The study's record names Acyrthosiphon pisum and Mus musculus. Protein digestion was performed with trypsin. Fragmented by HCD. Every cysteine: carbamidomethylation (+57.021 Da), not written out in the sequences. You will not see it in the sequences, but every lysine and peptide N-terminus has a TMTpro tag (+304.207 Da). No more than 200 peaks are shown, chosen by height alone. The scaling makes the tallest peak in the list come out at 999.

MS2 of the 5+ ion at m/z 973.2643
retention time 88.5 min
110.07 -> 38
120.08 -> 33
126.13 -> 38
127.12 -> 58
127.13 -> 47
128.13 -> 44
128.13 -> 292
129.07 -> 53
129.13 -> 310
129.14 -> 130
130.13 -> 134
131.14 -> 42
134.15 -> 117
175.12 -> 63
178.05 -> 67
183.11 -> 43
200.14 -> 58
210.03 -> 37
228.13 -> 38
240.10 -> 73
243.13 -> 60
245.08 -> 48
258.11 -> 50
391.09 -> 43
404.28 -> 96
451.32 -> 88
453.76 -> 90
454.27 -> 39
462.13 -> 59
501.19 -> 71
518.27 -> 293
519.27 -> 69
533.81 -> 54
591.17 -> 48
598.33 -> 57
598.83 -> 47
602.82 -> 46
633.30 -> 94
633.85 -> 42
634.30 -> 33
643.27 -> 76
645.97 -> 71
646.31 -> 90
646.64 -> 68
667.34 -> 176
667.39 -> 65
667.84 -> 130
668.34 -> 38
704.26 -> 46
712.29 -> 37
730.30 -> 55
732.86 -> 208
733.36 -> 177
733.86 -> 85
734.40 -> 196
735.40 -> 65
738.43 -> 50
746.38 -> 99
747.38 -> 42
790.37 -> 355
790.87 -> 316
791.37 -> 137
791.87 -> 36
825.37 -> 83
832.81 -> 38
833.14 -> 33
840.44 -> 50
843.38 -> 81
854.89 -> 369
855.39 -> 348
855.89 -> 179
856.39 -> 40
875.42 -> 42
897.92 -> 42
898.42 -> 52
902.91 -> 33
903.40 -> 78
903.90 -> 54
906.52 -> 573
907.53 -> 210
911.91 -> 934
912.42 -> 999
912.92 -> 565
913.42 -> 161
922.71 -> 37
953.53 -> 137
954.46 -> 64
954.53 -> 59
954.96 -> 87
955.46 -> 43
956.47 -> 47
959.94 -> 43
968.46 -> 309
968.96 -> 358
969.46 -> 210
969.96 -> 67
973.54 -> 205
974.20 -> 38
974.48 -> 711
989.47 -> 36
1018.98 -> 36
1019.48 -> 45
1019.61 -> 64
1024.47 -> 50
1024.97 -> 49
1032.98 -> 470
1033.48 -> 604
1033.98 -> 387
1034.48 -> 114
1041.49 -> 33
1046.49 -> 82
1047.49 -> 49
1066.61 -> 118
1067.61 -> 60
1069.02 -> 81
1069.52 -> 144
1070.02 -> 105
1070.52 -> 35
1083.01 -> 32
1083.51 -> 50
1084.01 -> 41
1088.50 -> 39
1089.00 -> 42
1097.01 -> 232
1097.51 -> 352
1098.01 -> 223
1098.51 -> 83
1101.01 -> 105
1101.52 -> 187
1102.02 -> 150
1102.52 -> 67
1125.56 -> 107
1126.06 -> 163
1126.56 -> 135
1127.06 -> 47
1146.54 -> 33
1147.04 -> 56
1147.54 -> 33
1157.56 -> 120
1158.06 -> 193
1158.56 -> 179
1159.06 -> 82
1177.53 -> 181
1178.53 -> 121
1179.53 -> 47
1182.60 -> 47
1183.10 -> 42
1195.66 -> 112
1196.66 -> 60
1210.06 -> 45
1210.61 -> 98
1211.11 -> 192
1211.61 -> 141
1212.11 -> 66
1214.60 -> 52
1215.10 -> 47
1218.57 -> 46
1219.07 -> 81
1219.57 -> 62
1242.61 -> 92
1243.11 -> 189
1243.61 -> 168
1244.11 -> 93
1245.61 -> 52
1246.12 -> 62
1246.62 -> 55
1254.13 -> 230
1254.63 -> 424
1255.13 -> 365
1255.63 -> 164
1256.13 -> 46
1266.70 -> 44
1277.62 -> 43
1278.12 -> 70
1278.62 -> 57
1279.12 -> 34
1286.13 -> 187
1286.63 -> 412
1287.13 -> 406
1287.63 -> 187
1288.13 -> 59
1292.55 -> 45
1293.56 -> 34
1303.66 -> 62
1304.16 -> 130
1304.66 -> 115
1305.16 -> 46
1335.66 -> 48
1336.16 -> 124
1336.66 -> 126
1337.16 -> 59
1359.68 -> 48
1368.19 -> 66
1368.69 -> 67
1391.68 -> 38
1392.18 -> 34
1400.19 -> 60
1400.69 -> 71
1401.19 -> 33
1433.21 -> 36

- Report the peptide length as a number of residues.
  It contains 40 residues.

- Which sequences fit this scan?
  VTNDARENEMDENLEQVSGIIGNLRHM(+15.99)ALDMGNEIDTQNR (confident)

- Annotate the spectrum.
  imm(H): 110.07
tag reporter: 126.13
tag reporter: 127.12
tag reporter: 127.13
tag reporter: 128.13
tag reporter: 128.13
tag reporter: 129.13
tag reporter: 129.14
tag reporter: 130.13
tag reporter: 131.14
tag reporter: 134.15
y1: 175.12
NL-CO internal: 200.14
NL internal: 228.13
EQ-H2O internal: 240.10
LE internal: 243.13
DE internal: 245.08
EQ internal: 258.11
b1: 404.28
y4: 518.27
y4+i: 519.27
b8(2+): 602.82
y5: 633.30
y5+i: 634.30
b9(2+): 667.34
b9(2+)+i: 667.84
b9(2+)+2i: 668.34
b10(2+): 732.86
b10(2+)+i: 733.36
b10(2+)+2i: 733.86
b4: 734.40
b4+i: 735.40
y6: 746.38
y6+i: 747.38
b11(2+): 790.37
b11(2+)+i: 790.87
b11(2+)+2i: 791.37
b11(2+)+3i: 791.87
b12(2+): 854.89
b12(2+)+i: 855.39
b12(2+)+2i: 855.89
b12(2+)+3i: 856.39
y7: 875.42
b13-H2O(2+): 902.91
b13-NH3(2+): 903.40
b13-NH3(2+)+i: 903.90
b13(2+): 911.91
b13(2+)+i: 912.42
b13(2+)+2i: 912.92
b13(2+)+3i: 913.42
b14-NH3(2+): 959.94
b14(2+): 968.46
b14(2+)+i: 968.96
b14(2+)+2i: 969.46
b14(2+)+3i: 969.96
y8: 989.47
b15-NH3(2+): 1024.47
b15-NH3(2+)+i: 1024.97
b15(2+): 1032.98
b15(2+)+i: 1033.48
b15(2+)+2i: 1033.98
b15(2+)+3i: 1034.48
y9: 1046.49
y9+i: 1047.49
y19-CH4SO(2+): 1069.02
y19-CH4SO(2+)+i: 1069.52
y19-CH4SO(2+)+2i: 1070.02
y19-CH4SO(2+)+3i: 1070.52
b16-NH3(2+): 1088.50
b16-NH3(2+)+i: 1089.00
b16(2+): 1097.01
b16(2+)+i: 1097.51
b16(2+)+2i: 1098.01
b16(2+)+3i: 1098.51
y19(2+): 1101.01
y19(2+)+i: 1101.52
y19(2+)+2i: 1102.02
y19(2+)+3i: 1102.52
y20-CH4SO(2+): 1125.56
y20-CH4SO(2+)+i: 1126.06
y20-CH4SO(2+)+2i: 1126.56
y20-CH4SO(2+)+3i: 1127.06
b17(2+): 1146.54
b17(2+)+i: 1147.04
b17(2+)+2i: 1147.54
y20(2+): 1157.56
y20(2+)+i: 1158.06
y20(2+)+2i: 1158.56
y20(2+)+3i: 1159.06
y10: 1177.53
y10+i: 1178.53
y10+2i: 1179.53
b19-NH3(2+): 1210.06
y22-CH4SO(2+): 1210.61
y22-CH4SO(2+)+i: 1211.11
y22-CH4SO(2+)+2i: 1211.61
y22-CH4SO(2+)+3i: 1212.11
b19(2+): 1218.57
b19(2+)+i: 1219.07
b19(2+)+2i: 1219.57
y22(2+): 1242.61
y22(2+)+i: 1243.11
y22(2+)+2i: 1243.61
y22(2+)+3i: 1244.11
y23-CH4SO(2+): 1254.13
y23-CH4SO(2+)+i: 1254.63
y23-CH4SO(2+)+2i: 1255.13
y23-CH4SO(2+)+3i: 1255.63
y23-NH3(2+): 1277.62
y23-NH3(2+)+i: 1278.12
y23-NH3(2+)+2i: 1278.62
y23-NH3(2+)+3i: 1279.12
y23(2+): 1286.13
y23(2+)+i: 1286.63
y23(2+)+2i: 1287.13
y23(2+)+3i: 1287.63
y11: 1292.55
y11+i: 1293.56
y24-CH4SO(2+): 1303.66
y24-CH4SO(2+)+i: 1304.16
y24-CH4SO(2+)+2i: 1304.66
y24-CH4SO(2+)+3i: 1305.16
y24(2+): 1335.66
y24(2+)+i: 1336.16
y24(2+)+2i: 1336.66
y24(2+)+3i: 1337.16

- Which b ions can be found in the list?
  b1, b4, b8, b9, b10, b11, b12, b13, b14, b15, b16, b17 and b19.

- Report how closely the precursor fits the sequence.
  Calculated m/z 973.2671 implies an error of -2.9 ppm.

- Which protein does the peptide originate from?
  Synaptosomal-associated protein 25 (Snap25, P60879, Mus musculus), residues 137 to 176.